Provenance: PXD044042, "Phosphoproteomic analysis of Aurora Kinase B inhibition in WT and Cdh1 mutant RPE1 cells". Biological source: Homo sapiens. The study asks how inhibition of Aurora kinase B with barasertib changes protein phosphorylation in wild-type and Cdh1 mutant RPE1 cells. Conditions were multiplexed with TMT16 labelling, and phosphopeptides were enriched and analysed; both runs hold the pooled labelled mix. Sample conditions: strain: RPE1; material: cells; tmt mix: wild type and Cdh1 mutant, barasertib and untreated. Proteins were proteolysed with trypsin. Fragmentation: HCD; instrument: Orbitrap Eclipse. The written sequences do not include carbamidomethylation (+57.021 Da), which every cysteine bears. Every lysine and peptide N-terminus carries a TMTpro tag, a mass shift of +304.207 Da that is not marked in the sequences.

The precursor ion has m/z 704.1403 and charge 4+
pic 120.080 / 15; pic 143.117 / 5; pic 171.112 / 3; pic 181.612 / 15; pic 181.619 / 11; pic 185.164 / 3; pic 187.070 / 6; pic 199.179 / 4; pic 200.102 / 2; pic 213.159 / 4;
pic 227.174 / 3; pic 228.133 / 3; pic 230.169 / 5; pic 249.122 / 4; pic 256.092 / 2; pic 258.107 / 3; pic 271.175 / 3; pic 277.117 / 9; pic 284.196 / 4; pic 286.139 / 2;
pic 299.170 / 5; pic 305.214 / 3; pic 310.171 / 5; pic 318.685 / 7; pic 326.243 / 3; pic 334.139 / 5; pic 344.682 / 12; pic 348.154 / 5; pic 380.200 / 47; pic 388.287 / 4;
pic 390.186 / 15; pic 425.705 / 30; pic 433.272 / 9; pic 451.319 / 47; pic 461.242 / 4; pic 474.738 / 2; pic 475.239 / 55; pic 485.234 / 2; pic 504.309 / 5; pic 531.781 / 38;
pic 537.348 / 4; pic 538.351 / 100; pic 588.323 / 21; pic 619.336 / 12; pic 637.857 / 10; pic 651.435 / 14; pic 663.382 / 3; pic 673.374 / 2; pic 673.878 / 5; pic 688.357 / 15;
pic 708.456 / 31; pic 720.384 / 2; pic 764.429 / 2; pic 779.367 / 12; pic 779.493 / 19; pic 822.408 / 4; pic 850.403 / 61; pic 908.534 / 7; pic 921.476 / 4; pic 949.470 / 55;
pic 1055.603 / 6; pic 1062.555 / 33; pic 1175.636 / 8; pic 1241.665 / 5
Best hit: QADCAVLIVAAGVGEFEAGISK, 0.99
Explained intensity: 62%
Bond coverage: 16 of 21
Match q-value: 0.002
Cleavage: one end was not made by the enzyme
Residues whose order the peaks leave open: V9-V13, G14-E15
Ions assigned:
451.32	y(1)
538.35	y(2)
651.44	y(3)
708.46	y(4)
779.49	y(5)
908.53	y(6)
1055.60	y(7)
1241.67	y(9)
433.27	b(1)
504.31	b(2)
619.34	b(3)
779.37	b(4)
850.40	b(5)
949.47	b(6)
1062.56	b(7)
1175.64	b(8)
822.41	a(5)
921.48	a(6)
143.12	int(AV-CO)
171.11	int(AV)
185.16	int(VL-CO)
187.07	int(AD)
199.18	int(LI-CO)
200.10	int(AAG)
213.16	int(VL)
227.17	int(LI)
228.13	int(AGV)
249.12	int(EF-CO)
258.11	int(EAG)
277.12	int(EF)
284.20	int(AVL)
286.14	int(VGE)
299.17	int(VAAG)
326.24	int(VLI)
334.14	int(GEF)
348.15	int(FEA)
120.08	immonium F
305.21	whole tag